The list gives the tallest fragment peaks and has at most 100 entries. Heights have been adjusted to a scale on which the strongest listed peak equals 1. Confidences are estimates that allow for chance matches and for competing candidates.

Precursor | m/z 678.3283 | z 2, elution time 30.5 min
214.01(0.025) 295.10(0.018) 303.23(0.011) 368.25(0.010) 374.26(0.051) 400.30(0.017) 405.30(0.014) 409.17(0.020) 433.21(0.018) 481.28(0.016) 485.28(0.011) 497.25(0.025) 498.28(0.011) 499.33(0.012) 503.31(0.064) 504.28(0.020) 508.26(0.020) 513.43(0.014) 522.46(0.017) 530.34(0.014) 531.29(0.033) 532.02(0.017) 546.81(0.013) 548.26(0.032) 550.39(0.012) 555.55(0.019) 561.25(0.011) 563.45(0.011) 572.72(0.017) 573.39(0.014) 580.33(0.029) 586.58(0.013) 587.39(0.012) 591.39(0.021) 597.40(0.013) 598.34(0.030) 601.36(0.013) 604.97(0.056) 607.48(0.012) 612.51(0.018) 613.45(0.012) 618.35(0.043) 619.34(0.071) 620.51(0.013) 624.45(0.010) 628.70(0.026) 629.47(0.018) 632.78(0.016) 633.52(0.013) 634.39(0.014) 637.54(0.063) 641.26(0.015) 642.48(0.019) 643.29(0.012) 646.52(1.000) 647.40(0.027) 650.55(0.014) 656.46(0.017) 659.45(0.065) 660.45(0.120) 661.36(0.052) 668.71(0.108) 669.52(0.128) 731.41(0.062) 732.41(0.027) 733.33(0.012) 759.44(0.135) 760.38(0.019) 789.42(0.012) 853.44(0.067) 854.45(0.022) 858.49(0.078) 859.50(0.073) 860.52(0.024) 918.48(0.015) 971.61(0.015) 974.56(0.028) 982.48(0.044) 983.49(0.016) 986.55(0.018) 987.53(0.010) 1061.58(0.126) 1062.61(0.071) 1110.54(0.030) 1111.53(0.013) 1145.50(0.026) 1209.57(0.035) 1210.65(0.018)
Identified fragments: y4 374.26; y5 503.31; y6 618.35; y7 731.41; y9 974.56; y10 1061.58; y10++ 531.29; y11++ 604.97; b4 497.25; b7 853.44; b8 982.48; b10 1110.54; b11 1209.57; p-H2O++ 669.52; b4 iso1 498.28; y5 iso1 504.28; y7 iso1 732.41; b7 iso1 854.45; b8 iso1 983.49; y10 iso1 1062.61; b10 iso1 1111.53; b11 iso1 1210.65
Peptide: FM[Oxidation]SDKLDEAGVK, probability 99%
Molecular formula: C58H94N14O21S
Precursor error: -1.3 ppm
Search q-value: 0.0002
Protein's organism: Clostridioides difficile
Neutral mass: 1354.642 Da

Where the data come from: The sample was prepared from Clostridioides difficile 630. The study establishes 15N metabolic labeling for relative protein quantification in Clostridioides difficile 630Δerm. Cytosolic proteomes of cells grown in complex medium (BHI) and two minimal media (CDMM, CDCM), harvested in late exponential and early stationary phase in biological triplicates, were spiked with a 15N-labelled heavy standard and compared with label-free quantification (NSAF, LFQ). The sample: strain: 630Δerm; material: cells; extract: cytosolic protein fraction; medium: brain heart infusion (BHI) complex medium; time: late exponential phase; internal standard: 15N-labelled cells grown on 15N-CDCM. The proteins underwent trypsin digestion. The instrument was LTQ Orbitrap Velos, and the fragmentation method was CID. MS2 resolution: low (0.5 m/z tolerance).